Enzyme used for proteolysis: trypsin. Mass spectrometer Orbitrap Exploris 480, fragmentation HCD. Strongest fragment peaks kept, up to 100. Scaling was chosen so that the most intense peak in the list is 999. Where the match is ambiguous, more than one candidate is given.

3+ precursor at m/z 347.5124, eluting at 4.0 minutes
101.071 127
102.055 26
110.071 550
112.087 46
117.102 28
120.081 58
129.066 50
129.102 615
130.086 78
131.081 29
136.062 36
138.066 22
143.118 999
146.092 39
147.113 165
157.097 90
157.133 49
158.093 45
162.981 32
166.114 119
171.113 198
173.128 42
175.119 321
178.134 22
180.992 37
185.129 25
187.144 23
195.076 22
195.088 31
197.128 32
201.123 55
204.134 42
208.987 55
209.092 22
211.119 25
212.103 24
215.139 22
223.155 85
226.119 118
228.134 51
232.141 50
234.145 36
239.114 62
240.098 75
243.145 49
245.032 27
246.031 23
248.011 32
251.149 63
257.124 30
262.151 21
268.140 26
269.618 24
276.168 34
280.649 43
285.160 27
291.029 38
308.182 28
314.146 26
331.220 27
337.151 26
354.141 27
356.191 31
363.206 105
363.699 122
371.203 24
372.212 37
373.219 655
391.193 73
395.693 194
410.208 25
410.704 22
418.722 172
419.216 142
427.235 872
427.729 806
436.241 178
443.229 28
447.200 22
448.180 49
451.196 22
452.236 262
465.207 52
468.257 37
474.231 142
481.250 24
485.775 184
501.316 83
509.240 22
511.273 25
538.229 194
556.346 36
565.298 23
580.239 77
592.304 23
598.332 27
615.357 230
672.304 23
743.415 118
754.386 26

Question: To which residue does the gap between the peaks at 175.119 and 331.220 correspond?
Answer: Difference 156.101, in line with arginine (R) (residue mass 156.101).

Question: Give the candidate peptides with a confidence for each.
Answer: {"HLTENDRR": "probable, 95%"}

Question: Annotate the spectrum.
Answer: 102.055 is immonium E, 110.071 is immonium H, 112.087 is immonium R-NH3, 158.093 is y1-NH3, 166.114 is y2²⁺, 175.119 is y1, 223.155 is a2, 251.149 is b2, 280.649 is y4²⁺, 331.220 is y2, 395.693 is y6²⁺, 443.229 is y7-H2O²⁺, 452.236 is y7²⁺, 672.304 is y5-NH3
Likely interfering peptide: AVQQNKPTR [z=3] - 171.113 is b2, 276.168 is y2, 373.219 is y3, 501.316 is y4, 615.357 is y5, 743.415 is y6